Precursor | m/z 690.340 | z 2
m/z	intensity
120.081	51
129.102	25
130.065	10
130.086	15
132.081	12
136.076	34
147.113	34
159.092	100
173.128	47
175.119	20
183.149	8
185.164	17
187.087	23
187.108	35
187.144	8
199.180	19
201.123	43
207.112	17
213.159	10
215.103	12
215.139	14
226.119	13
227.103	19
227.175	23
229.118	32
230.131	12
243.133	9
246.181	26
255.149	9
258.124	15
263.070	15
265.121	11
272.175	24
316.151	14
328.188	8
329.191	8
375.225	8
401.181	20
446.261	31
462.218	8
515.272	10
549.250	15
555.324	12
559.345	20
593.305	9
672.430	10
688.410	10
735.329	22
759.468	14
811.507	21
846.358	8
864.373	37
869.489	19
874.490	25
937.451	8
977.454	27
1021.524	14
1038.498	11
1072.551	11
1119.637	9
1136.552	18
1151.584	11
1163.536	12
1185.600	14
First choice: (carb)-SLDM(ox)DSIIAEVK (80%) / anything else (20%)
Precursor neutral mass: 1378.665 Da
Identified fragments:
ion	m/z
y1	147.113
y4	446.261
y2	246.181
y1-H2O	129.102
y8	874.490
y5	559.345
y10	1136.552
y1-NH3	130.086
y9	1021.524
y7	759.468
b2-H2O	226.119
y10-CH4SO	1072.551
y6	672.430
y3	375.225

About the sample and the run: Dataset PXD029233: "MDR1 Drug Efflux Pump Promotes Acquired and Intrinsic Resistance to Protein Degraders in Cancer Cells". The sample was prepared from Homo sapiens. Recorded for this sample: strain: SUM159; material: cancer cells; resistance: MZ1-resistant; extract: total proteome. Protein digestion was performed with trypsin. Fragmentation: HCD.